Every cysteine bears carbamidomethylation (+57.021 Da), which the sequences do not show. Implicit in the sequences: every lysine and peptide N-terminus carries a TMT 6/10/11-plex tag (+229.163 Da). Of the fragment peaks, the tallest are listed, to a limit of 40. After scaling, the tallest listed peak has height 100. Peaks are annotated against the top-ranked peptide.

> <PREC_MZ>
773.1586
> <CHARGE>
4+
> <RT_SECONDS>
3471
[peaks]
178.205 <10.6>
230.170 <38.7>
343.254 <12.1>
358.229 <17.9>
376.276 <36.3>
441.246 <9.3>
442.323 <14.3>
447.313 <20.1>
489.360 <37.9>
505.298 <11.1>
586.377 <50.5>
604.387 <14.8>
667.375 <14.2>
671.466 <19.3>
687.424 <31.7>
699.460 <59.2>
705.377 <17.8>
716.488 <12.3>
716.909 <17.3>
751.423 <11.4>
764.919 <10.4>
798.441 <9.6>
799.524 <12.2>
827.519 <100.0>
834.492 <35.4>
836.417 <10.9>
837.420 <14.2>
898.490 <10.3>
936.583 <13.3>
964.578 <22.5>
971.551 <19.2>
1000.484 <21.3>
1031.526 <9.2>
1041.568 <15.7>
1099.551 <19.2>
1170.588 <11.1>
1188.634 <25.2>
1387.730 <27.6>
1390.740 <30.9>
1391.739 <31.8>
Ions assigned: y1 +K at 376.276; y2 +I at 489.360; y3 +D at 604.387; y4 +M(+15.99) at 751.423; y5 +F at 898.490; b1 +L at 343.254; b2 +V at 442.323; b4 +SG at 586.377; b5 +I at 699.460; b6 +Q at 827.519; b7 +H at 964.578; b12++ at 667.375; b13++ +V at 716.909; b14++ +Y at 798.441; y4-CH4SO at 687.424; y5-CH4SO at 834.492; y6-CH4SO at 971.551; a5 at 671.466; a6 at 799.524; a7 at 936.583; intact tag at 230.170
Top candidate: LVSGIQHPGSAGVYETTQHFM(+15.99)DIK
How sure: 0.99
Modifications: oxidation on M21
Calculated monoisotopic mass: 3088.6058 Da
Precursor error: -0.1 ppm
Matched intensity: 64%
Source protein: Protein ERGIC-53 (Lman1, Q9D0F3)
Species: Mus musculus
Neutral mass: 3088.605 Da
Order taken from the database: S3-G4, P8-G12, E15-H19

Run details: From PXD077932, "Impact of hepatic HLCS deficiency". In terms of species, the sample is from Mus musculus. Experimental condition: run type: fraction series; material: liver; genotype: Hlcs floxed; time: 24 h fasted; tmt mix: eGFP-injected control and iCre-injected Hlcs liver knockout; fraction: 8. Protease for the digest: trypsin. Mass spectrometer Orbitrap Fusion Lumos, fragmentation HCD.